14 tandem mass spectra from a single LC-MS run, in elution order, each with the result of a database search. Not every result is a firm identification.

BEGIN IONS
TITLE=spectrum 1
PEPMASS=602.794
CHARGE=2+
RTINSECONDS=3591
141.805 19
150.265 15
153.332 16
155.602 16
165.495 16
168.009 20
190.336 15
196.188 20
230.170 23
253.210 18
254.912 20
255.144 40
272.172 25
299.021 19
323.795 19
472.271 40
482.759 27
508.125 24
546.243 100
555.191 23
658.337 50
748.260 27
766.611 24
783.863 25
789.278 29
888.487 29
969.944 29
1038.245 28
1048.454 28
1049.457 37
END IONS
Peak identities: 272.172 y2 | 546.243 y4 | 472.271 b2 | 658.337 b4 | 255.144 y2-NH3 | 230.170 cleaved tag
Interpretation: [TMT6plex]-NQADNC[Carbamidomethyl]PR with an M+1 precursor, probability 45%

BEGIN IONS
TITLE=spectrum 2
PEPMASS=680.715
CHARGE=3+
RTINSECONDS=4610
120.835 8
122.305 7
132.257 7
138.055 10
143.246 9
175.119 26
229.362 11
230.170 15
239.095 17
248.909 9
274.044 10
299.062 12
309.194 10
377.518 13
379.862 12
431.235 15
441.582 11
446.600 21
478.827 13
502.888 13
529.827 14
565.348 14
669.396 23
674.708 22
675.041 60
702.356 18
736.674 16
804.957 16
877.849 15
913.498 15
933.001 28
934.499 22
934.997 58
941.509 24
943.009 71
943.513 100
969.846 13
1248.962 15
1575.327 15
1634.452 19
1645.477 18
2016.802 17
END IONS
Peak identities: 175.119 y1 | 431.235 y3 | 702.356 y6 | 529.827 b4 2+ | 565.348 b5 2+ | 669.396 b7 2+ | 804.957 b10 2+ | 933.001 b12 2+ | 674.708 p-NH3 3+ | 230.170 cleaved tag | 675.041 p-NH3 3+ isotope
Interpretation: [TMT6plex]-RK[TMT6plex]WEAAHAAEQQR with an M+1 precursor, probability 70%

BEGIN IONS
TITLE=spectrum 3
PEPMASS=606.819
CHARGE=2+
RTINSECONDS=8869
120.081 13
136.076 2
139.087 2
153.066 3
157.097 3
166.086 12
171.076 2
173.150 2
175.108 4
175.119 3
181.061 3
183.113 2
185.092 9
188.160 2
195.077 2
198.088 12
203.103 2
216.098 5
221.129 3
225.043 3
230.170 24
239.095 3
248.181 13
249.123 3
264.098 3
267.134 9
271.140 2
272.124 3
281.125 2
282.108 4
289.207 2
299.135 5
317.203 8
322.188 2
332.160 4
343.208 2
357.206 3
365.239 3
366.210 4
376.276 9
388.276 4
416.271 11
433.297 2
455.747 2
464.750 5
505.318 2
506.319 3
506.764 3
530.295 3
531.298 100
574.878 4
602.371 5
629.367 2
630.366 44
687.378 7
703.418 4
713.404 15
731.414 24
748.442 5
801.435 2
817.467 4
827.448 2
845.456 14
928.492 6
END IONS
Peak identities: 166.086 y1 | 267.134 y2 | 317.203 b1 | 416.271 b2 | 531.298 b3 | 630.366 b4 | 731.414 b5 | 845.456 b6 | 249.123 y2-H2O | 713.404 b5-H2O | 827.448 b6-H2O | 928.492 b7-H2O | 289.207 a1 | 388.276 a2 | 602.371 a4 | 703.418 a5 | 817.467 a6 | 175.108 int. TT-CO | 185.092 int. TT-H2O | 198.088 int. TN-H2O | 203.103 int. TT | 216.098 int. TN | 120.081 imm F | 230.170 cleaved tag
Interpretation: [TMT6plex]-SVDVTNTTF, probability 99%
Molecular formula: C50[13C]4H86N11[15N]O19 | Calculated monoisotopic mass: 1211.6237 Da | Bond coverage: 8 of 8 | Protein: Coatomer subunit epsilon (COPE, O14579) | Residues: 111-119

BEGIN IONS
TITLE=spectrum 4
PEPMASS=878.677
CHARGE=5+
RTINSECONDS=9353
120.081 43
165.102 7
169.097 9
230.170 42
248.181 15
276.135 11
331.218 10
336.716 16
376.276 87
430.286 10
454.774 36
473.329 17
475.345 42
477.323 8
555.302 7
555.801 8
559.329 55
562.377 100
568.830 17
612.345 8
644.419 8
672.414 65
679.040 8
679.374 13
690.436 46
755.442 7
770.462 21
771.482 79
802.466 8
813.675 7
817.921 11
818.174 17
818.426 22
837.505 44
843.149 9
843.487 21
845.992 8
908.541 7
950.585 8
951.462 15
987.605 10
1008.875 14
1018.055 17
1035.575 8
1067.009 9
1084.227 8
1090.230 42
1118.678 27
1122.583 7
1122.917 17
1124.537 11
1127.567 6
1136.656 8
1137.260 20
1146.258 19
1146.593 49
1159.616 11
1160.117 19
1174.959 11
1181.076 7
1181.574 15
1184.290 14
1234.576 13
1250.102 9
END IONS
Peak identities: 376.276 y1 | 475.345 y2 | 562.377 y3 | 690.436 y4 | 837.505 y5 | 950.585 y6 | 1118.678 y8 | 331.218 b1 | 430.286 b2 | 559.329 b3 | 672.414 b4 | 771.482 b5 | 908.541 b6 | 454.774 b6 2+ | 1136.656 b8 | 568.830 b8 2+ | 1018.055 b16 2+ | 679.040 b16 3+ | 1159.616 b19 2+ | 1008.875 b23 3+ | 1090.230 b25 3+ | 1122.583 b26 3+ | 1146.258 b27 3+ | 336.716 y4-H2O 2+ | 644.419 a4 | 169.097 int. PA | 276.135 int. FQ | 120.081 imm F | 230.170 cleaved tag | 679.374 b16 3+ isotope | 1122.917 b26 3+ isotope | 1146.593 b27 3+ isotope | 1160.117 b19 2+ isotope
Interpretation: [TMT6plex]-TVEIVHIDIADRSQVEPADYK[TMT6plex]ADEDPALFQSVK[TMT6plex] with an M+3 precursor, probability 99%
Molecular formula: C187[13C]12H316N45[15N]3O62 | Calculated monoisotopic mass: 4385.3363 Da | Bond coverage: 18 of 32 | Protein: Phosphatidylinositol transfer protein beta isoform (PITPNB, P48739) | Residues: 135-167

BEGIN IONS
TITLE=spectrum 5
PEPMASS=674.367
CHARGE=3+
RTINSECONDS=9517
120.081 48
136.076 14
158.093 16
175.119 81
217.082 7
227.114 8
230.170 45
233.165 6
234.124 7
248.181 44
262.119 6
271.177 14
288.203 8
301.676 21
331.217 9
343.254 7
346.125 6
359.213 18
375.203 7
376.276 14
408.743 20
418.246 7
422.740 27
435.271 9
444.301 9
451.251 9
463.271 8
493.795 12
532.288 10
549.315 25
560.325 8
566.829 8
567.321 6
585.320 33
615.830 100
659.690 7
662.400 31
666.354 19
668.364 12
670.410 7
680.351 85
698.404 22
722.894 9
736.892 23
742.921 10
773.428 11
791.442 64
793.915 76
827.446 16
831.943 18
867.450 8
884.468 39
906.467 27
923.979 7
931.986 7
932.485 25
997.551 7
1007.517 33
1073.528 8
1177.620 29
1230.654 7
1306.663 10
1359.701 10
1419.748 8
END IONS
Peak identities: 175.119 y1 | 288.203 y2 | 435.271 y3 | 549.315 y4 | 662.400 y5 | 791.442 y6 | 906.467 y7 | 1007.517 y8 | 1177.620 y10 | 1306.663 y11 | 1419.748 y12 | 831.943 y14 2+ | 359.213 b1 | 301.676 b3 2+ | 422.740 b5 2+ | 451.251 b6 2+ | 1230.654 b9 | 615.830 b9 2+ | 1359.701 b10 | 680.351 b10 2+ | 736.892 b11 2+ | 793.915 b12 2+ | 867.450 b13 2+ | 158.093 y1-NH3 | 271.177 y2-NH3 | 532.288 y4-NH3 | 773.428 y6-H2O | 585.320 b3-NH3 | 698.404 b4-NH3 | 827.446 b5-NH3 | 884.468 b6-NH3 | 997.551 b7-NH3 | 331.217 a1 | 418.246 a2 | 668.364 p-H2O 3+ | 217.082 int. TD | 234.124 int. NF-CO | 262.119 int. NF | 346.125 int. TDE | 375.203 int. INF | 120.081 imm F | 230.170 cleaved tag
Interpretation: [TMT6plex]-ESRLEGLTDEINFLR, probability 99%
Molecular formula: C85[13C]4H146N23[15N]O29 | Calculated monoisotopic mass: 2020.0792 Da | Bond coverage: 13 of 14 | Protein: Keratin, type II cytoskeletal 8 (KRT8, P05787) | Residues: 211-225

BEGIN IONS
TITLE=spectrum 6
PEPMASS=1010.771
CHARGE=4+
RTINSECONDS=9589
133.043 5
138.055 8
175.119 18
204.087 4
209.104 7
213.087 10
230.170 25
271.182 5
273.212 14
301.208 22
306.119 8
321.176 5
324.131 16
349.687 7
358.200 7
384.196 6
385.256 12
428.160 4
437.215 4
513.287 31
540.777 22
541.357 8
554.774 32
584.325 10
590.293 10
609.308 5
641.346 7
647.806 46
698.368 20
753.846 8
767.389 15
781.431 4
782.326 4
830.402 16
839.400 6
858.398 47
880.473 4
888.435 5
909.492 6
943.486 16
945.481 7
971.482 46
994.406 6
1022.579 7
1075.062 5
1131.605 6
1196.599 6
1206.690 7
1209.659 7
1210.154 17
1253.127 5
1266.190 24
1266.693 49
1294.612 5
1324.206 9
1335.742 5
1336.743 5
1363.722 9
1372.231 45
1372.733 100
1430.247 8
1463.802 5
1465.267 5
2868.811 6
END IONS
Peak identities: 175.119 y1 | 1209.659 y10 | 1266.693 y11 | 698.368 y12 2+ | 1075.062 y18 2+ | 1131.605 y19 2+ | 1266.190 y22 2+ | 1372.733 y25 2+ | 1294.612 b10 | 1363.722 y25-H2O 2+ | 133.043 imm C(cam) | 230.170 cleaved tag
Interpretation: [TMT6plex]-EDQGPPC[Carbamidomethyl]PSPVGGGDPLHRHLPLEGQPPRVAWAER with an M+2 precursor, probability 60% / [TMT6plex]-ADPGGAEAAPPAGC[Carbamidomethyl]AQLHLHPGAGEGRRAADPAALPQVR with an M+1 precursor, probability 15%

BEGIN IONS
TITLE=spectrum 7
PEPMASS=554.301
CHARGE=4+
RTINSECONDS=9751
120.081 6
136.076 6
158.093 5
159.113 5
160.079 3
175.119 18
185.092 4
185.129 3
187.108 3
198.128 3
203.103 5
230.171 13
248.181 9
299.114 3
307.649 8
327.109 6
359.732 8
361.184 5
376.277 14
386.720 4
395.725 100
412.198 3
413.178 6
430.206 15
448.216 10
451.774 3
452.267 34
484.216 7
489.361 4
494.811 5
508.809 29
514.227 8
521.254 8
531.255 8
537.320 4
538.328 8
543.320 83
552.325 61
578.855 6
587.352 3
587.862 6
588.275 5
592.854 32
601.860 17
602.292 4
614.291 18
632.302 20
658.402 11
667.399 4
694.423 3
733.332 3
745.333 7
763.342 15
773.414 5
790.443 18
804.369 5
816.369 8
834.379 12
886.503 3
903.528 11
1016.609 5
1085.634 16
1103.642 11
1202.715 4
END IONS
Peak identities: 175.119 y1 | 361.184 y3 | 448.216 y4 | 790.443 b5 | 395.725 b5 2+ | 903.528 b6 | 452.267 b6 2+ | 1016.609 b7 | 508.809 b7 2+ | 1103.642 b8 | 552.325 b8 2+ | 1202.715 b9 | 601.860 b9 2+ | 658.402 b10 2+ | 158.093 y1-NH3 | 430.206 y4-H2O | 763.342 y7-CH4SO | 834.379 y8-CH4SO | 587.352 b3-NH3 | 773.414 b5-NH3 | 386.720 b5-H2O 2+ | 886.503 b6-NH3 | 1085.634 b8-H2O | 543.320 b8-H2O 2+ | 592.854 b9-H2O 2+ | 159.113 int. SV-CO | 185.129 int. LA | 187.108 int. SV | 120.081 imm F | 230.171 cleaved tag
Interpretation: [TMT6plex]-RFAADIISVLAM[Oxidation]TMSGER with an M+1 precursor, probability 75% / [TMT6plex]-RFAADIISVLAMTM[Oxidation]SGER with an M+1 precursor, probability 15%
Protein: 26S proteasome non-ATPase regulatory subunit 2 (PSMD2, Q13200) | Residues: 120-137

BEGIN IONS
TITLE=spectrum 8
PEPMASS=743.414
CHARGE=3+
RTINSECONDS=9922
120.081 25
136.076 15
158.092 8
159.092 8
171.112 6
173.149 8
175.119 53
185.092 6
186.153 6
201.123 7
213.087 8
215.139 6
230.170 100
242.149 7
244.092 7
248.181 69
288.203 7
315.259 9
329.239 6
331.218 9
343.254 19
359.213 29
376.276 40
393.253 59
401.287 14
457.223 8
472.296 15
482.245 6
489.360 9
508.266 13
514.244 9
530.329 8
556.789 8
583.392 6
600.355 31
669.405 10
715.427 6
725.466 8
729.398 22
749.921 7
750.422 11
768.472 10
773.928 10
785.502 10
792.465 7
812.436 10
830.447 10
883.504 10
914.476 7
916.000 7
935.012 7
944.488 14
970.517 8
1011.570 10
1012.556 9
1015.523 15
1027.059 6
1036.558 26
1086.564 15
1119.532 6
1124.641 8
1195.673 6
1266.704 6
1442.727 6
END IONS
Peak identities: 175.119 y1 | 288.203 y2 | 401.287 y3 | 530.329 y4 | 785.502 y6 | 393.253 y6 2+ | 749.921 y13 2+ | 935.012 y16 2+ | 359.213 b1 | 472.296 b2 | 600.355 b3 | 729.398 b4 | 830.447 b5 | 944.488 b6 | 1015.523 b7 | 1086.564 b8 | 1442.727 b11 | 970.517 b15 2+ | 1027.059 b16 2+ | 158.092 y1-NH3 | 669.405 y5-NH3 | 768.472 y6-NH3 | 883.504 y7-NH3 | 1124.641 y9-NH3 | 1195.673 y10-NH3 | 812.436 b5-H2O | 331.218 a1 | 242.149 int. LQ | 244.092 int. QD | 230.170 cleaved tag | 750.422 y13 2+ isotope
Interpretation: [TMT6plex]-ELQETNAALQDVRELLR with an M+1 precursor, probability 99%
Molecular formula: C92[13C]4H164N27[15N]O32 | Calculated monoisotopic mass: 2226.2171 Da | Bond coverage: 13 of 16 | Protein: Cartilage oligomeric matrix protein (COMP, P49747) | Residues: 37-53

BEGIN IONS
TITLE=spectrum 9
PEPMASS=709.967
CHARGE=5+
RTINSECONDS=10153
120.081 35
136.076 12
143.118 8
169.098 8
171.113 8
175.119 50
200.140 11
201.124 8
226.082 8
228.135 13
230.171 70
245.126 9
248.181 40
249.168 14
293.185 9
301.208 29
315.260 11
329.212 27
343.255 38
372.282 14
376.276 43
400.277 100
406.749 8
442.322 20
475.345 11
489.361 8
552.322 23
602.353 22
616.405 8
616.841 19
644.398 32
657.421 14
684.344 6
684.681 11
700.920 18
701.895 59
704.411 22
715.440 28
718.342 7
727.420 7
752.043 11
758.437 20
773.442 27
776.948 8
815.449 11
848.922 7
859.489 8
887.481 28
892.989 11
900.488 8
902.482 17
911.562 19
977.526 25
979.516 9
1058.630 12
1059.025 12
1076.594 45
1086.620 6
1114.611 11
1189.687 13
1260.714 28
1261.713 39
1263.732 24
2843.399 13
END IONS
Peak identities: 175.119 y1 | 657.421 y5 | 329.212 y5 2+ | 552.322 y9 2+ | 616.841 y10 2+ | 701.895 y12 2+ | 758.437 y13 2+ | 301.208 b1 | 400.277 b2 | 644.398 b4 | 773.442 b5 | 887.481 b6 | 1114.611 b8 | 848.922 b13 2+ | 902.482 y7-NH3 | 372.282 a2 | 616.405 a4 | 859.489 a6 | 1086.620 a8 | 120.081 imm F | 230.171 cleaved tag
Interpretation: [TMT6plex]-AVPFENLNIHC[Carbamidomethyl]GDAM[Oxidation]DLGLEAIFDQVVRR with an M+1 precursor, probability 90%
Molecular formula: C152[13C]4H247N42[15N]O47S2 | Calculated monoisotopic mass: 3543.7805 Da | Bond coverage: 13 of 28 | Protein: Arylamine N-acetyltransferase 1 (NAT1, P18440) | Residues: 34-62

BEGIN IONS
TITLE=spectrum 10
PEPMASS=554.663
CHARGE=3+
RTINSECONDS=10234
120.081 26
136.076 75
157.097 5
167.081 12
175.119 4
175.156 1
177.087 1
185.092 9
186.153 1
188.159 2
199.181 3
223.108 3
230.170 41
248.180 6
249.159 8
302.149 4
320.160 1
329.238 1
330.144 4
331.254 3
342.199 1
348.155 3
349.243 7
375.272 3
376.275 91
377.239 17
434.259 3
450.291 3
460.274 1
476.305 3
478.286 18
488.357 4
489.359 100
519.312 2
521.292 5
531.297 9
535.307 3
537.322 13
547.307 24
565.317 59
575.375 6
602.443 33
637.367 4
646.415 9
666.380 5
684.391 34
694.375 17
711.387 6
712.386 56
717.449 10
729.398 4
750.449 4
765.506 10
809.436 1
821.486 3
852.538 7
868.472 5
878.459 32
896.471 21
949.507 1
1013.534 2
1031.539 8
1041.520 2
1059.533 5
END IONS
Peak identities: 376.275 y1 | 489.359 y2 | 602.443 y3 | 765.506 y4 | 852.538 y5 | 377.239 b1 | 478.286 b2 | 565.317 b3 | 712.386 b4 | 809.436 b5 | 896.471 b6 | 1059.533 b7 | 460.274 b2-H2O | 547.307 b3-H2O | 694.375 b4-H2O | 878.459 b6-H2O | 1041.520 b7-H2O | 349.243 a1 | 450.291 a2 | 537.322 a3 | 684.391 a4 | 868.472 a6 | 1031.539 a7 | 157.097 int. PS-CO | 167.081 int. PS-H2O | 185.092 int. PS | 330.144 int. PSY-H2O | 348.155 int. PSY | 120.081 imm F | 136.076 imm Y | 230.170 cleaved tag
Interpretation: [TMT6plex]-FTSFPSYLLK[TMT6plex] with an M+1 precursor, probability 99%
Molecular formula: C76[13C]8H127N13[15N]2O19 | Calculated monoisotopic mass: 1659.9642 Da | Bond coverage: 9 of 9 | Protein: Leucine-rich repeat serine/threonine-protein kinase 2 (LRRK2, Q5S007) | Residues: 1047-1056

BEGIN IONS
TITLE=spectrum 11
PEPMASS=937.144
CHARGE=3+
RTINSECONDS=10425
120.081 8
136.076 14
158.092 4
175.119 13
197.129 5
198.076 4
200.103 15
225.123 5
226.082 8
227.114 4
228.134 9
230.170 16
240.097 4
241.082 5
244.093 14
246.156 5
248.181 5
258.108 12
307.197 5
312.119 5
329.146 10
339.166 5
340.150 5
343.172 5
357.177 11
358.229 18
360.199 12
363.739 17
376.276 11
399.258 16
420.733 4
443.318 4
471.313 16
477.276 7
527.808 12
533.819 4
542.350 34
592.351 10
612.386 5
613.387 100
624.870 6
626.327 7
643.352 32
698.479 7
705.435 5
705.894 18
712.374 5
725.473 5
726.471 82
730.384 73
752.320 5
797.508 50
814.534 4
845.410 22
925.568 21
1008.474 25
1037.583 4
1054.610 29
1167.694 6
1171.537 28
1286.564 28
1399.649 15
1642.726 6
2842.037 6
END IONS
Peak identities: 175.119 y1 | 246.156 y2 | 360.199 y3 | 643.352 y6 | 730.384 y7 | 845.410 y8 | 1008.474 y9 | 1171.537 y10 | 1286.564 y11 | 1399.649 y12 | 1642.726 y14 | 358.229 b1 | 471.313 b2 | 542.350 b3 | 613.387 b4 | 726.471 b5 | 797.508 b6 | 925.568 b7 | 1054.610 b8 | 1167.694 b9 | 158.092 y1-NH3 | 343.172 y3-NH3 | 626.327 y6-NH3 | 712.374 y7-H2O | 1037.583 b8-NH3 | 443.318 a2 | 698.479 a5 | 200.103 int. AQ | 226.082 int. NE-H2O | 228.134 int. LN | 240.097 int. QE-H2O | 244.093 int. NE | 258.108 int. QE | 329.146 int. AQE | 339.166 int. ELN-H2O | 357.177 int. ELN | 136.076 imm Y | 230.170 cleaved tag
Interpretation: [TMT6plex]-QIAAIAQELNELDYYDSPSVNAR, probability 99%
Molecular formula: C120[13C]4H194N31[15N]O42 | Calculated monoisotopic mass: 2808.4133 Da | Bond coverage: 19 of 22 | Protein: Alpha-actinin-1 (ACTN1, P12814) | Residues: 453-475

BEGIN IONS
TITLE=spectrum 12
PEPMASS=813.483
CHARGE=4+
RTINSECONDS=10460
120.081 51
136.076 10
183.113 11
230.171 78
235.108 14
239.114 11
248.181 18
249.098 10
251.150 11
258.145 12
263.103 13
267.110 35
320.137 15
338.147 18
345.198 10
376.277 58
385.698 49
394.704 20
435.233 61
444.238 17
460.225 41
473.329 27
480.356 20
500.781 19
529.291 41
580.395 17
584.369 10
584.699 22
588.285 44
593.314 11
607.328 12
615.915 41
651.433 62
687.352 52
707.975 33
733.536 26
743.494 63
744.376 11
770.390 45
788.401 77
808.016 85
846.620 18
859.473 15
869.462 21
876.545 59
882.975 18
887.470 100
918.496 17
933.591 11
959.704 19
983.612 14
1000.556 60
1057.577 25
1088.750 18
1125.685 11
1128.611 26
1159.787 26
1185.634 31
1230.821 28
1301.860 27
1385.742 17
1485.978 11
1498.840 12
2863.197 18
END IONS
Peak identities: 376.277 y1 | 733.536 y2 | 846.620 y3 | 959.704 y4 | 480.356 y4 2+ | 1088.750 y5 | 1159.787 y6 | 580.395 y6 2+ | 1230.821 y7 | 615.915 y7 2+ | 1301.860 y8 | 651.433 y8 2+ | 707.975 y9 2+ | 1485.978 y10 | 743.494 y10 2+ | 808.016 y11 2+ | 876.545 y12 2+ | 584.699 y12 3+ | 983.612 y14 2+ | 1125.685 y18 2+ | 345.198 b1 | 460.225 b2 | 588.285 b3 | 687.352 b4 | 788.401 b5 | 887.470 b6 | 1000.556 b7 | 1057.577 b8 | 1128.611 b9 | 1185.634 b10 | 1385.742 b12 | 1498.840 b13 | 882.975 b15 2+ | 918.496 b16 2+ | 770.390 b5-H2O | 869.462 b6-H2O | 859.473 a6 | 239.114 int. HE-CO | 249.098 int. HE-H2O | 251.150 int. LH | 258.145 int. GVT | 267.110 int. HE | 320.137 int. HEA-H2O | 338.147 int. HEA | 230.171 cleaved tag
Interpretation: [TMT6plex]-DDQVTVIGAGVTLHEALAAAELLK[TMT6plex]K[TMT6plex] with an M+1 precursor, probability 99%
Molecular formula: C137[13C]12H252N33[15N]3O43 | Calculated monoisotopic mass: 3248.8953 Da | Bond coverage: 24 of 24 | Protein: Transketolase (TKT, P29401) | Residues: 500-524

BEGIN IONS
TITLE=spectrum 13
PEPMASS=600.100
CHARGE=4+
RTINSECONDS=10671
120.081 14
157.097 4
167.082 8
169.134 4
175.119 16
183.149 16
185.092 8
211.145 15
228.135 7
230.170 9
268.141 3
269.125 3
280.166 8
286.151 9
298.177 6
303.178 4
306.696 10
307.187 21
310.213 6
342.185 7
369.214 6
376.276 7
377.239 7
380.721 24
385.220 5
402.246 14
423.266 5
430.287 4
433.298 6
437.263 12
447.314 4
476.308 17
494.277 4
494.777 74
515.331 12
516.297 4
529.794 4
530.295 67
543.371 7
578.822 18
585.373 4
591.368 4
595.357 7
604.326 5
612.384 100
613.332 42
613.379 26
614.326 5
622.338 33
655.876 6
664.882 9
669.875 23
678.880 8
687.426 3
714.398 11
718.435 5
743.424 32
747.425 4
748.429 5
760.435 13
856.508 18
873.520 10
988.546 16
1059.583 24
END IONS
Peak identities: 175.119 y1 | 303.178 y2 | 402.246 y3 | 515.331 y4 | 612.384 y5 | 306.696 y5 2+ | 743.424 y6 | 856.508 y7 | 377.239 b1 | 476.308 b2 | 307.187 b3 2+ | 760.435 b4 | 380.721 b4 2+ | 873.520 b5 | 437.263 b5 2+ | 988.546 b6 | 494.777 b6 2+ | 1059.583 b7 | 530.295 b7 2+ | 578.822 b8 2+ | 622.338 b9 2+ | 678.880 b10 2+ | 714.398 b11 2+ | 286.151 y2-NH3 | 385.220 y3-NH3 | 613.332 b9-H2O 2+ | 669.875 b10-H2O 2+ | 585.373 a3 | 157.097 int. PS-CO | 167.082 int. PS-H2O | 183.149 int. PI-CO | 185.092 int. PS | 211.145 int. PI | 228.135 int. VQ | 280.166 int. PSL-H2O | 298.177 int. PSL | 310.213 int. PIV | 342.185 int. IMP | 369.214 int. APSL | 120.081 imm F | 230.170 cleaved tag
Interpretation: [TMT6plex]-FVHFIDAPSLALIMPIVQR with an M+1 precursor, probability 99%
Molecular formula: C111[13C]4H183N26[15N]O26S | Calculated monoisotopic mass: 2395.3653 Da | Bond coverage: 18 of 18 | Protein: Stalled ribosome sensor GCN1 (GCN1, Q92616) | Residues: 1604-1622

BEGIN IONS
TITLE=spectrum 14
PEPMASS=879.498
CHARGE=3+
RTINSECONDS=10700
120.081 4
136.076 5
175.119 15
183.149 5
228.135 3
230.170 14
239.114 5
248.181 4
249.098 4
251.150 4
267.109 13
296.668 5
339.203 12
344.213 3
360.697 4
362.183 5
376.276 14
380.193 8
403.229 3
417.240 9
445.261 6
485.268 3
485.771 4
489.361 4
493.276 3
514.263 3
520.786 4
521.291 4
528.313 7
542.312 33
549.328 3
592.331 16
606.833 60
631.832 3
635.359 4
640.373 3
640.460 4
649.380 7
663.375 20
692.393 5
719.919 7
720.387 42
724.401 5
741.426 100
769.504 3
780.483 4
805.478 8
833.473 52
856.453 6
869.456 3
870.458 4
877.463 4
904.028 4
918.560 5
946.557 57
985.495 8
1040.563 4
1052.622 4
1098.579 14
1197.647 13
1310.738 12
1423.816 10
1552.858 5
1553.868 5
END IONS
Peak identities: 175.119 y1 | 403.229 y3 | 741.426 y6 | 856.453 y7 | 985.495 y8 | 1098.579 y9 | 1197.647 y10 | 1310.738 y11 | 1423.816 y12 | 1552.858 y13 | 344.213 b1 | 445.261 b2 | 592.331 b3 | 720.387 b4 | 833.473 b5 | 946.557 b6 | 542.312 b7 2+ | 606.833 b8 2+ | 663.375 b9 2+ | 719.919 b10 2+ | 514.263 y4-NH3 | 724.401 y6-NH3 | 692.393 a4 | 805.478 a5 | 918.560 a6 | 228.135 int. QV | 239.114 int. HE-CO | 249.098 int. HE-H2O | 251.150 int. LH | 267.109 int. HE | 339.203 int. PIQ | 362.183 int. LHE-H2O | 380.193 int. LHE | 493.276 int. LLHE | 120.081 imm F | 230.170 cleaved tag | 1553.868 y13 isotope
Interpretation: [TMT6plex]-NTFQLLHEILVIEDPIQVER with an M+1 precursor, probability 99%
Molecular formula: C117[13C]4H196N29[15N]O35 | Calculated monoisotopic mass: 2634.4584 Da | Bond coverage: 16 of 19 | Protein: Ubiquitin carboxyl-terminal hydrolase 24 (USP24, Q9UPU5) | Residues: 2451-2470

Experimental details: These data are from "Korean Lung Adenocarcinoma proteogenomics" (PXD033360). The origin of the sample is Homo sapiens. Recorded for this sample: material: lung tissue; clinical group: never-smoker lung adenocarcinoma without EGFR or ALK alteration; extract: tryptic peptides, high-pH reversed-phase fraction, global proteome; fraction: 7. Digested with trypsin. For these measurements the instrument was Q Exactive and fragmentation was done by HCD.